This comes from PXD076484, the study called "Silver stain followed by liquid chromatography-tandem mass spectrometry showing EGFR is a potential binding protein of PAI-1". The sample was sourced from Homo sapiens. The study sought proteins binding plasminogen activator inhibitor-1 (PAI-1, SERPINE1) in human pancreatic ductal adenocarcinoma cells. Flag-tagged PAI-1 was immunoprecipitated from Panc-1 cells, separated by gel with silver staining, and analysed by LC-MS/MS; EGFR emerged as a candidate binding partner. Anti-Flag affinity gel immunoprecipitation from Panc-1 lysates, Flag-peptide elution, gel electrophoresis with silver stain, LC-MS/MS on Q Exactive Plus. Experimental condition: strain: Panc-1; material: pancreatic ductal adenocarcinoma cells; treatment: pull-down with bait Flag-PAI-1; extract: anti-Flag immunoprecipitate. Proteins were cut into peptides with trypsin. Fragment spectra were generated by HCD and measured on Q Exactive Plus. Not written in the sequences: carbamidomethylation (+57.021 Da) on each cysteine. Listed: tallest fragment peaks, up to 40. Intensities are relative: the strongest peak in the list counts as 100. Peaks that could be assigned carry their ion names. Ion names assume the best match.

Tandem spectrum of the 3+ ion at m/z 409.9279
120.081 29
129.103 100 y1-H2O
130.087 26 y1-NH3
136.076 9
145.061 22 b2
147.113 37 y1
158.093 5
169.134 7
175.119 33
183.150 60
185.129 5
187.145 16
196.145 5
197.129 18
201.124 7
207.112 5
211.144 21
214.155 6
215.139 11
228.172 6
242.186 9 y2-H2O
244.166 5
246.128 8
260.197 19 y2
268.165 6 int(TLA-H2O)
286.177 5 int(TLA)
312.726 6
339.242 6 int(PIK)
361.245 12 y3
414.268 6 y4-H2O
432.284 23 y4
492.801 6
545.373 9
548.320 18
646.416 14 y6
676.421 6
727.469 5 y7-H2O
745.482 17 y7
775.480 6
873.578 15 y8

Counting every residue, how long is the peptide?
A total of 12 residues.

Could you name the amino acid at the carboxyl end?
Residue: lysine (K).

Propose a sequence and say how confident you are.
1. GSPIKVTLATLK | secure

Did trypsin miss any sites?
1 in total, after K5.

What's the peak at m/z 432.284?
At m/z 432.284 the ion is y4, which denotes the last 4 residues (ATLK), charge 1+.